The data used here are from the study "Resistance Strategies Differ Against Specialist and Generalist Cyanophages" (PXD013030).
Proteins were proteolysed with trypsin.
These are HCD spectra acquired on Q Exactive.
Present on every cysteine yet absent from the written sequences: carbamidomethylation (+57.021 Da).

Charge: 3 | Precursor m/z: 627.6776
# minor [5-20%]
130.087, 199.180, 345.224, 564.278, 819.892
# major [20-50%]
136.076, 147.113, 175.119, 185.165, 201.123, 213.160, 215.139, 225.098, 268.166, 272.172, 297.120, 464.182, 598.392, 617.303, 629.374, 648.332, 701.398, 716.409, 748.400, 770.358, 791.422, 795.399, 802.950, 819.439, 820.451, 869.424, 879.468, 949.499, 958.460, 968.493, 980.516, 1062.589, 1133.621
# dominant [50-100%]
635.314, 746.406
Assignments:
147.11: y1 +K
820.45: y6
949.50: y7 +E
1062.59: y8 +L
1133.62: y9 +A
225.10: b2 +HS
564.28: b5 +PEL
635.31: b6 +A
748.40: b7 +I
819.44: b8 +A
130.09: y1-17
701.40: y5-18
617.30: b6-18
Leading candidate: HSPELAIALETW(+15.99)KEIK
Estimated probability: 70%
Observed mass: 1880.011 Da